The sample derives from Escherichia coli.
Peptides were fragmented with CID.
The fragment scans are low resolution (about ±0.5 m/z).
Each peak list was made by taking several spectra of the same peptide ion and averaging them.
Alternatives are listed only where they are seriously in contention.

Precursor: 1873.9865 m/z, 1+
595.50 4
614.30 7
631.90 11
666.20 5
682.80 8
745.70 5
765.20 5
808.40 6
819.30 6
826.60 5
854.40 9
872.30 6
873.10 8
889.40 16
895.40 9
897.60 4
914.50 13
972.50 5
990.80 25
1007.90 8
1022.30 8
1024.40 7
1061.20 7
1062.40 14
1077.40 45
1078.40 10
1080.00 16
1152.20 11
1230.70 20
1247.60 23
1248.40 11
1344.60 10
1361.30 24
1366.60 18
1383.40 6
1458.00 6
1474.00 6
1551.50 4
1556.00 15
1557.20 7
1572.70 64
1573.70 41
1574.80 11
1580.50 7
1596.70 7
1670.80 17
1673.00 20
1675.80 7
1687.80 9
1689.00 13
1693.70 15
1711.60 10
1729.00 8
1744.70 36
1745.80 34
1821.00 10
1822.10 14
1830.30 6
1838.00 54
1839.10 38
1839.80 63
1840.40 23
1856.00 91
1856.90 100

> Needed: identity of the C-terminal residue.
Lysine [K].

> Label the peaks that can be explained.
889.40 (y9); 1077.40 (y11); 1247.60 (y13); 1572.70 (y16); 1687.80 (y17); 1744.70 (y18); 1670.80 (y17-17); 1596.70 (b17-18); 1856.00 (precursor-18); 1078.40 (y11+i); 1248.40 (y13+i); 1573.70 (y16+i); 1745.80 (y18+i)

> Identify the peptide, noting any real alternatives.
EGDVLLGISTSGNSANVIK (0.99)

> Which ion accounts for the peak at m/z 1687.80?
m/z 1687.80: y17, the last 17 residues (DVLLGISTSGNSANVIK), charge 1+.